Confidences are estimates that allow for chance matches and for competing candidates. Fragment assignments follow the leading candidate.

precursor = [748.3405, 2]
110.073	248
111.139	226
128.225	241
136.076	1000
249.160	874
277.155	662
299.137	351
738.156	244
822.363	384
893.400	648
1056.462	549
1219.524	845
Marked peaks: y(7) (822.36) | y(8) (893.40) | y(9) (1056.46) | y(10) (1219.52) | b(2) (277.16) | a(2) (249.16) | imm Y (136.08)
Suggested sequence: YIYYAC[Propionamide]GDSIEK
Conf.: long shot
Runners-up: none in contention
Measured neutral mass: 1494.666 Da

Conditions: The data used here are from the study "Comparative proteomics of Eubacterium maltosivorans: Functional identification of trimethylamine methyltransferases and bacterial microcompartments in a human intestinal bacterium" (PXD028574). Organism of origin: Eubacterium maltosivorans. Cell pellets were sonicated, reduced (DTT), denatured (urea), alkylated (acrylamide), cleaned up by PAC on speedbeads, trypsin-digested overnight; peptides analysed by nanoLC-MS/MS on an Orbitrap Exploris 480. Recorded for this sample: material: cells; medium: basal medium with 2.5 g/L peptone and 2.5 g/L yeast extract; treatment: carnitine; dose: 20 mM; time: late exponential phase. Digested with trypsin. Acquired on Orbitrap Exploris 480 with HCD.